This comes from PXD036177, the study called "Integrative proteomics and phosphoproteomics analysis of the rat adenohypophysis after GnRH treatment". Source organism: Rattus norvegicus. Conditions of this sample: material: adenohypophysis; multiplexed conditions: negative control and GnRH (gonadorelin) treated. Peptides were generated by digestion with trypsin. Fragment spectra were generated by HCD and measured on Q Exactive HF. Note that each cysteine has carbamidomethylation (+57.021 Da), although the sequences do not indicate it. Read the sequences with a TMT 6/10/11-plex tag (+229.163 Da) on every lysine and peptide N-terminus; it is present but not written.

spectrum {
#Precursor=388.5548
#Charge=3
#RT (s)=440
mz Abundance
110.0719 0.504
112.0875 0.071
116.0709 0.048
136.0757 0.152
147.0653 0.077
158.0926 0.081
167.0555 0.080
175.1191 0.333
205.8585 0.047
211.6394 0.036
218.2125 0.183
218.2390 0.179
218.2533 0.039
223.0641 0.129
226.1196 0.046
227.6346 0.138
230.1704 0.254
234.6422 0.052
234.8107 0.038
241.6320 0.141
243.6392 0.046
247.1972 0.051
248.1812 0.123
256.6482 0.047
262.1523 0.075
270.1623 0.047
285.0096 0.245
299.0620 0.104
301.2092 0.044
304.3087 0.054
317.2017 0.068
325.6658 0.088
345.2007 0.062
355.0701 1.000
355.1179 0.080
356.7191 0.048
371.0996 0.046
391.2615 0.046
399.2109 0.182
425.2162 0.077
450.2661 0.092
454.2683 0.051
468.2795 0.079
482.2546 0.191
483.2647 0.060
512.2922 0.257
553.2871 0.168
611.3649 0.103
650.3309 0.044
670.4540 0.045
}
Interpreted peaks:
m/z 175.1191: y1
m/z 262.1523: y2
m/z 399.2109: y3
m/z 512.2922: y4
m/z 256.6482: y4 2+
m/z 611.3649: y5
m/z 345.2007: b1
m/z 482.2546: b2
m/z 241.6320: b2 2+
m/z 553.2871: b3
m/z 158.0926: y1-NH3
m/z 317.2017: a1
m/z 454.2683: a2
m/z 110.0719: H immonium
m/z 112.0875: R-NH3 immonium
m/z 230.1704: whole tag
Candidate peptides:
1. DHAVLHSR 99%
PTMs: only the fixed ones; Molecular formula: C47[13C]4H83N16[15N]O14; Calculated monoisotopic mass: 1162.6410 Da; Mass error: +1.4 ppm; Explained intensity: 41%; Bond coverage: 7 of 7; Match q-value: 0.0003; Neutral mass: 1162.643 Da; Residues the ladder does not order: none